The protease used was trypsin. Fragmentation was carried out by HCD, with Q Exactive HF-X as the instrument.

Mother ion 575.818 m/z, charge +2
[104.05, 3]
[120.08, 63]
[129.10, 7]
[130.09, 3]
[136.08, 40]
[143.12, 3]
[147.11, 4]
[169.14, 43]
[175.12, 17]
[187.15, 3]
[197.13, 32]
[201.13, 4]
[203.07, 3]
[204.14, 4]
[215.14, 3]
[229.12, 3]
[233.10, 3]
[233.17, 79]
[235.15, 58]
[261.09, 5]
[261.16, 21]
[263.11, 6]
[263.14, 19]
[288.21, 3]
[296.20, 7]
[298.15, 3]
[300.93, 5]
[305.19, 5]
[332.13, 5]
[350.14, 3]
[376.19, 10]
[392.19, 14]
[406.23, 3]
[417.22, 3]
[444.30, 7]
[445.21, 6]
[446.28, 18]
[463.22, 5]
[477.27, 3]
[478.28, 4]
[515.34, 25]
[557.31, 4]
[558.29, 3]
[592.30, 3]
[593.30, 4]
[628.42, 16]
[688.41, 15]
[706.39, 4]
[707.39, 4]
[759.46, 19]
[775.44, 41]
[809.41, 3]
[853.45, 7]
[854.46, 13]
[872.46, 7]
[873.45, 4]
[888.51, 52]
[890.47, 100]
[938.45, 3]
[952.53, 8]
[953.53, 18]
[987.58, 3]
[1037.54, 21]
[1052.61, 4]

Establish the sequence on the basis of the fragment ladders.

With a charge of 2+, the precursor at m/z 575.818 amounts to 1149.621 Da as a neutral molecule.

y series (read from the C-terminus; start 19.018, water plus a proton):
y1 175.12: +156.10 = R
y2 288.21: +113.09 = L/I
y4 446.28: +158.07 = a gap that may be A + S, or G + T (this step gives no order)
y6 688.41: +242.13 = a gap that may be E + L/I, or K + N (this step gives no order)
y7 775.44: +87.03 = S
y8 890.47: +115.03 = D
y9 1037.54: +147.07 = F
End of the y ladder to MH+: 113.09 = L/I

b ions: N-terminus first, starting mass one proton (1.007):
b2 261.16: +260.15 = a gap that may be F + L/I (this step gives no order)
b3 376.19: +115.03 = D
b4 463.22: +87.03 = S

Sequence with mass gaps: LFDS(242.13 Da)(158.07 Da)LR. Any L could be I.

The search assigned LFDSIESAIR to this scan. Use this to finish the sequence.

242.13 = IE (calculated 242.127)
158.07 = SA (calculated 158.069)
Total: 1149.603 Da calculated, 1149.621 Da from the precursor.

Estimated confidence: 99%
Labelled peaks:
* 890.47 = y8
* 233.17 = a2
* 120.08 = imm F
* 775.44 = y7
* 1037.54 = y9
* 261.16 = b2
* 446.28 = y4
* 175.12 = y1
* 688.41 = y6
* 376.19 = b3
* 872.46 = y8-H2O
* 445.21 = b4-H2O
* 263.11 = FD internal
* 463.22 = b4
* 332.13 = FDS-H2O internal
* 557.31 = y5-H2O
* 201.13 = SI internal
* 203.07 = DS internal
* 350.14 = FDS internal
* 288.21 = y2
* 558.29 = b5-H2O